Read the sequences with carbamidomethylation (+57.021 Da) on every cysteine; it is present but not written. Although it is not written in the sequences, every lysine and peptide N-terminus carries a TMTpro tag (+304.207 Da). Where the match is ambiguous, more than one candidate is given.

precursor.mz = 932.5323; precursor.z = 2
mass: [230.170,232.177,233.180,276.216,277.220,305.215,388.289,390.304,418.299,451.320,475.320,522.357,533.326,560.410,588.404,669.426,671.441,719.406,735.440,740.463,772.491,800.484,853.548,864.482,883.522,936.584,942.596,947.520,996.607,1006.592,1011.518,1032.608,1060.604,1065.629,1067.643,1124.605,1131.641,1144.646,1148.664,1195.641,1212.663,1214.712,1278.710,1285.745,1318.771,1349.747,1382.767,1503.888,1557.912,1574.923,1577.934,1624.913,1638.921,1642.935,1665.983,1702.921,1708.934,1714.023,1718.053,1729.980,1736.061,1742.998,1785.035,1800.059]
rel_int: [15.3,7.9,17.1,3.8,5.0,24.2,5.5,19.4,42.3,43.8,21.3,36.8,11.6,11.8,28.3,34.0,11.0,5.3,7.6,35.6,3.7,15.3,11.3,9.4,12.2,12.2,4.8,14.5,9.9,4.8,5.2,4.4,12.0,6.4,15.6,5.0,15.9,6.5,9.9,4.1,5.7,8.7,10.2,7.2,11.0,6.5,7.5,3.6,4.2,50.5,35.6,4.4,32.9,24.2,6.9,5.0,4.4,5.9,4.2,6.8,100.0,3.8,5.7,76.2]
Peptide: LGLM[Oxidation]EM[Oxidation]IAFAK - 99%
PTMs: oxidation on M4 and oxidation on M6; Molecular formula: C72[13C]14H144N14[15N]4O22S2; Intensity explained: 46%
Identified fragments:
305.22  cleaved tag
390.30  a1
418.30  b1
451.32  y1
475.32  b2
522.36  y2
560.41  a3
588.40  b3
669.43  y3
671.44  b4-64
735.44  b4
740.46  y4
800.48  b5-64
853.55  y5
864.48  b5
936.58  y6-64
947.52  b6-64
1011.52  b6
1060.60  b7-64
1065.63  y7-64
1124.61  b7
1131.64  b8-64
1195.64  b8
1212.66  y8-64
1278.71  b9-64
1349.75  b10-64
1382.77  y10-64

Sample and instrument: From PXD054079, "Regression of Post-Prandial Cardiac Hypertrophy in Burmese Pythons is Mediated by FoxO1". In terms of species, the sample is from Python bivittatus. Sample details: material: heart ventricle tissue; mixed: pooled feeding timepoints (TMT multiplex). Enzymatic digestion was performed using trypsin. MS instrument: Q Exactive HF-X. Note that fragments of known charge are reported as if singly charged.